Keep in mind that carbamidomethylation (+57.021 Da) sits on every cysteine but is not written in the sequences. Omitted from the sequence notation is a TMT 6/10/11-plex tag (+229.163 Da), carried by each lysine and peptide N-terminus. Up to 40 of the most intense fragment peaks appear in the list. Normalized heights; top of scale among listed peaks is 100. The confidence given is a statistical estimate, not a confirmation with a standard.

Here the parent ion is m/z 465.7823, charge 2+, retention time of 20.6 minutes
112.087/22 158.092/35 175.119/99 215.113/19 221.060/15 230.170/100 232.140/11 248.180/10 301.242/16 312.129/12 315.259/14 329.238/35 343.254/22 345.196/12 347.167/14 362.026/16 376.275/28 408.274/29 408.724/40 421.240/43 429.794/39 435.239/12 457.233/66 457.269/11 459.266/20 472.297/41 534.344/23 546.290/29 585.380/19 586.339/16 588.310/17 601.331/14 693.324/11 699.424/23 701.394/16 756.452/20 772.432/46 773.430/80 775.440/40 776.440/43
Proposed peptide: DVAALGR
Assignment confidence: 95%
Could also be: none
Modified residues: only the fixed ones; Formula: C37[13C]4H72N11[15N]O12; Calculated mass: 929.5497 Da; Mass error: +0.4 ppm; Explained intensity: 31%; Cleavages seen: 4 of 6; Order not shown by the fragments: V2-A4
Fragment matches: tag ion = 230.170, y1 = 175.119, y1-NH3 = 158.092, b5 = 699.424, Imm-R-NH3 = 112.087, b6 = 756.452, y2-NH3 = 215.113, b4 = 586.339, b1 = 345.196, y2 = 232.140, precursor-NH3++ = 457.269

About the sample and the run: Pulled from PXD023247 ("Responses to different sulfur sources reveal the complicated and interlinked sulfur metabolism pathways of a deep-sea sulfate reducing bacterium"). Source species: Oceanidesulfovibrio marinus. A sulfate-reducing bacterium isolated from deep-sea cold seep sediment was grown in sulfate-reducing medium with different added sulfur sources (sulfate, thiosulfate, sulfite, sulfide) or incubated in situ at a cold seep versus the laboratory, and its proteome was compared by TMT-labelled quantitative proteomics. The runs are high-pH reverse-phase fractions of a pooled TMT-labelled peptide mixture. Recorded for this sample: run type: fraction series; strain: CS1; material: cells. The sample was digested using trypsin. Spectra from Q Exactive Plus, fragmentation method HCD.